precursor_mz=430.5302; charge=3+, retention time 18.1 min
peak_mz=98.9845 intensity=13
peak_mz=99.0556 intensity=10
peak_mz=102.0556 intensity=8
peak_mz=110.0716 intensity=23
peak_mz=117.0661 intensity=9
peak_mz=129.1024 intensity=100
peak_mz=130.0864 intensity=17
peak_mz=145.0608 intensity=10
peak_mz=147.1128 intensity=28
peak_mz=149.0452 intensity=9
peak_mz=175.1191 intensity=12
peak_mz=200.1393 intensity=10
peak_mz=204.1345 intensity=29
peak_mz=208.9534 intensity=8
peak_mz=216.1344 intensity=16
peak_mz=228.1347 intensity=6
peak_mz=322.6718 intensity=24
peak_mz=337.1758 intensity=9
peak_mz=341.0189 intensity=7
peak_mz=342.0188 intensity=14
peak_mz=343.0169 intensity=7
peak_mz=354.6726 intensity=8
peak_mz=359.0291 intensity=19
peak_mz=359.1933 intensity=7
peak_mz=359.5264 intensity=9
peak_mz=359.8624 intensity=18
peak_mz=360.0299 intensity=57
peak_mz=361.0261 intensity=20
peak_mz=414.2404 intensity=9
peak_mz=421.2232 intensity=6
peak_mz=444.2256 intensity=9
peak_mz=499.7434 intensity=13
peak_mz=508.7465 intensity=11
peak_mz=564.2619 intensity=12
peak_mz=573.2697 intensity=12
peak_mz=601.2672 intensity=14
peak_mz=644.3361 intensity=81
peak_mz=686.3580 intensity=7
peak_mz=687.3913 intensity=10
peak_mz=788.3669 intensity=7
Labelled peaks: 147.1128 y1 +K, 337.1758 y5++, 788.3669 y6 +D, 444.2256 y7++ +V, 508.7465 y8++ +E, 573.2697 y9++ +E, 145.0608 b2 +GS, 129.1024 y1-H2O, 130.0864 y1-NH3, 499.7434 y8-H2O++, 564.2619 y9-H2O++, 117.0661 a2, 102.0556 imm. E, 110.0716 imm. H
Sequences that fit:
* GSEEVDSHC(+71.04)KK (confidence 0.70)
* other (confidence 0.30)
Observed mass: 1288.569 Da

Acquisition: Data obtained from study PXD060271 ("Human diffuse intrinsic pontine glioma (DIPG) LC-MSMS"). Sample origin: Homo sapiens. Protease for the digest: trypsin. MS/MS on Q Exactive HF, fragmentation by HCD.